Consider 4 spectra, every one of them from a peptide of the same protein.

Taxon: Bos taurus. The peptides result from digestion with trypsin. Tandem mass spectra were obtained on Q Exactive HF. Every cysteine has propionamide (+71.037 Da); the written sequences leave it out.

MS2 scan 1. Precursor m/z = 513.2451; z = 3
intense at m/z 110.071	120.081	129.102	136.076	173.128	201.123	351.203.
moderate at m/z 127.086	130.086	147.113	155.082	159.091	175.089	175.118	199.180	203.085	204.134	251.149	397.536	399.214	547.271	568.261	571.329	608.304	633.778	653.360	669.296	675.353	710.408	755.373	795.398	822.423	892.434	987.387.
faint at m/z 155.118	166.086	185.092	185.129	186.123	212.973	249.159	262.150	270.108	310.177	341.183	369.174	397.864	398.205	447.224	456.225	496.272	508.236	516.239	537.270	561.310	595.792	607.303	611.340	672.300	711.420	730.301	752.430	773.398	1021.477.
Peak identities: 147.113 y1 +K | 204.134 y2 +G | 351.203 y3 +F | 537.270 y5 +AD | 608.304 y6 +A | 755.373 y7 +F | 892.434 y8 +H | 1021.477 y9 +E | 568.261 y10^2 +N | 633.778 y11^2 +M | 669.296 y12^2 +A | 201.123 b2 +SL | 129.102 y1-18 | 130.086 y1-17 | 186.123 y2-18 | 173.128 a2 | 175.089 AM-28 internal | 185.129 LA internal | 203.085 AM internal | 110.071 imm H | 120.081 imm F
Top hit: SLAMNEHFAADFGK (confidence 90%)

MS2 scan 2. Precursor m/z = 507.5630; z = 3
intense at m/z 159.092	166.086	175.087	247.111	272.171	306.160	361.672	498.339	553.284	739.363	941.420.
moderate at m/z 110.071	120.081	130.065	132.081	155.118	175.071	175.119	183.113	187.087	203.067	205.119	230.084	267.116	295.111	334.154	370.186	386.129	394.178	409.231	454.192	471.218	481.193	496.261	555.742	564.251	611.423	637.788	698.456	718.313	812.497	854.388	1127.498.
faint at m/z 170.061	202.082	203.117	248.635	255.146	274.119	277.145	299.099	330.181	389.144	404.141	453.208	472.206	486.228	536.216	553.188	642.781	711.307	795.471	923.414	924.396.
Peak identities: 175.119 y1 +R | 272.171 y2 +P | 409.231 y3 +H | 205.119 y3^2 | 496.261 y4 +S | 248.635 y4^2 | 553.284 y5 +G | 277.145 y5^2 | 739.363 y6 +W | 370.186 y6^2 | 854.388 y7 +D | 941.420 y8 +S | 471.218 y8^2 | 1127.498 y9 +W | 564.251 y9^2 | 637.788 y10^2 +F | 711.307 y11^2 +M[+15.9949] | 247.111 b2 +VM[+15.9949] | 394.178 b3 +F | 255.146 y2-17 | 361.672 y6-17^2 | 923.414 y8-18 | 924.396 y8-17 | 555.742 y9-17^2 | 183.113 b2-64 | 330.181 b3-64 | 486.228 parent-64^3 | 175.071 SD-28 internal | 203.067 SD internal | 267.116 M[+15.9949]F-28 internal | 274.119 WS internal | 295.111 M[+15.9949]F internal | 306.160 FW-28 internal | 334.154 FW internal | 389.144 WSD internal | 481.193 M[+15.9949]FW internal | 536.216 FWSD internal | 110.071 imm H | 120.081 imm F | 159.092 imm W
Top hit: VM[+15.9949]FWSDWGSHPR (confidence 99%)

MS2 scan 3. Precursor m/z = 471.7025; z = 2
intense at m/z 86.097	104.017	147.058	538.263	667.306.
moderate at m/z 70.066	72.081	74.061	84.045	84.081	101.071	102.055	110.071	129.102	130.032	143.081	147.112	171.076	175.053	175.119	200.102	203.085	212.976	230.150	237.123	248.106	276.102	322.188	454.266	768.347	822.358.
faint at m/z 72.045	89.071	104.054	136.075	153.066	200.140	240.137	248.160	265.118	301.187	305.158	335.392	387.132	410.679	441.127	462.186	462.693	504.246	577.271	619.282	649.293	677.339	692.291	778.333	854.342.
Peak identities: 175.119 y1 +R | 322.188 y2 +F | 538.263 y4 +SE | 667.306 y5 +E | 768.347 y6 +T | 276.102 b2 +CT | 305.158 y2-17 | 649.293 y5-18 | 387.132 b3-18 | 147.058 a1 | 248.106 a2 | 462.693 parent-18^2 | 74.061 imm T | 84.045 imm E-18 | 102.055 imm E
Top hit: CTESEFR (confidence 99%)

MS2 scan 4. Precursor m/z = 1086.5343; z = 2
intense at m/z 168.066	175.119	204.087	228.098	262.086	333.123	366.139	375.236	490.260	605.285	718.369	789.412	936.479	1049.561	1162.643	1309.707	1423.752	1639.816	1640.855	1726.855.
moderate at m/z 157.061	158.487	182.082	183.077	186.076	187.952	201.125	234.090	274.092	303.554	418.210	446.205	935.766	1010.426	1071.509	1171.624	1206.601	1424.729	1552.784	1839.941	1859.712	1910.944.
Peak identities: 175.119 y1 +R | 375.236 y3 +SL | 490.260 y4 +D | 605.285 y5 +D | 718.369 y6 +L | 789.412 y7 +A | 936.479 y8 +F | 1049.561 y9 +I | 1162.643 y10 +L | 1309.707 y11 +F | 1423.752 y12 +N | 1552.784 y13 +E | 1639.816 y14 +S | 1726.855 y15 +S | 1839.941 y16 +I | 262.086 b2 +SC | 333.123 b3 +A | 446.205 b4 +I | 1010.426 b9 | 234.090 a2 | 418.210 a4
Top hit: SCAISSENFLIFALDDSLR (confidence 99%)

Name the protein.
Low-density lipoprotein receptor-related protein 2 (LRP2, F1N6H1).